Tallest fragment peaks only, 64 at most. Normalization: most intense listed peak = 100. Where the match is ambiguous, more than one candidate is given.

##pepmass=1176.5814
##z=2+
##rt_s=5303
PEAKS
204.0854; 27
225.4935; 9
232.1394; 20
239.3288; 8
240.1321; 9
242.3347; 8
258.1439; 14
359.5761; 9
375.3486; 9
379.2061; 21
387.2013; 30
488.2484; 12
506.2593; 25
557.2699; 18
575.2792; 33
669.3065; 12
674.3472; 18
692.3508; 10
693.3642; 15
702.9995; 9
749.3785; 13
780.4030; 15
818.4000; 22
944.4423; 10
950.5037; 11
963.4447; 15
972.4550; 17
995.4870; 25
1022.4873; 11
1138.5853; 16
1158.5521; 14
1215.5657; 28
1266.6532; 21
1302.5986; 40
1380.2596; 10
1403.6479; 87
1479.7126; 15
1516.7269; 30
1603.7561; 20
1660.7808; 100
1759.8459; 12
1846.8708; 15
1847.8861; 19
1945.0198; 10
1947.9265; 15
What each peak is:
232.1394 → y2
240.1321 → b2-18
258.1439 → b2
379.2061 → y3
387.2013 → b3-18
488.2484 → b4-18
506.2593 → b4
575.2792 → b5-18
674.3472 → b6-18
692.3508 → b6
693.3642 → y6
749.3785 → b7
780.4030 → y7
818.4000 → b8-18
995.4870 → y9
1158.5521 → y10
1215.5657 → y11
1302.5986 → y12
1403.6479 → y13
1516.7269 → y14
1603.7561 → y15
1660.7808 → y16
1759.8459 → y17
1846.8708 → y18
1847.8861 → y18 13C
1947.9265 → y19
Call: (cam)-LSFTSVGSITSGYSQSSQVFGR
Confidence: likely, 65%

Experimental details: The sample was obtained from Homo sapiens. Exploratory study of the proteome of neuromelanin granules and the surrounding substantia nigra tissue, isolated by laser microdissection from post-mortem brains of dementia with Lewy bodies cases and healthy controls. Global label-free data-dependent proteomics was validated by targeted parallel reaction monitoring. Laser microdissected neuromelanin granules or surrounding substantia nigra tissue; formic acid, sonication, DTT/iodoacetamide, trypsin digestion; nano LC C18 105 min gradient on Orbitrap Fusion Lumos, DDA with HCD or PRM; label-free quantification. The digestion used trypsin. Instrument and fragmentation method: Orbitrap Fusion Lumos, HCD.